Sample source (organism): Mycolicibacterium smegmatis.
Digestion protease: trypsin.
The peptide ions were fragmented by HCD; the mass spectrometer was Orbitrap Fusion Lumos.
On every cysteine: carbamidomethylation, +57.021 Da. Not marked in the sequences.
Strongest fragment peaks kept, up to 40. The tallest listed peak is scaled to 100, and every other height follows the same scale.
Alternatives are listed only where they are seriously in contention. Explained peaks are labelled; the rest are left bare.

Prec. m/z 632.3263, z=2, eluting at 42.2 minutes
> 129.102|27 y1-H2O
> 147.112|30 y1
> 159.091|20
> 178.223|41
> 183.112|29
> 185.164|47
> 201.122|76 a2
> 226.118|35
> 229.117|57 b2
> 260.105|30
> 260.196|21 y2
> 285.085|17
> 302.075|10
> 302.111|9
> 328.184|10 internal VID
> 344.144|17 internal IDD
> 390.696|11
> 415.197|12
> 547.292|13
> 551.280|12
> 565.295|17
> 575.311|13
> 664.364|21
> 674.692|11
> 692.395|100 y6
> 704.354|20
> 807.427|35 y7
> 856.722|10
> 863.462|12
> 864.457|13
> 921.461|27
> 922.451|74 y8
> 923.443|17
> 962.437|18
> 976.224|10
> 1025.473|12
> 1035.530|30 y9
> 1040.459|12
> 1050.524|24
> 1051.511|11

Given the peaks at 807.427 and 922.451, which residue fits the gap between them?
The spacing comes out at 115.024. That corresponds to aspartate (D), residue mass 115.027.

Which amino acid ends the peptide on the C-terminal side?
Lysine, symbol K.

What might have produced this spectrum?
EVIDDPSFTLK
Conf.: 99%
Alternative assignments: none close

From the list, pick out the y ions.
y1, y2, y6, y7, y8 and y9.

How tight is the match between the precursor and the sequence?
The calculated value is m/z 632.3270, and the resulting error is -1.1 ppm.

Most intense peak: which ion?
The ion y6 accounts for m/z 692.395: the last 6 residues (PSFTLK), charge 1+.

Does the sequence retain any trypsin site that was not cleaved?
None present.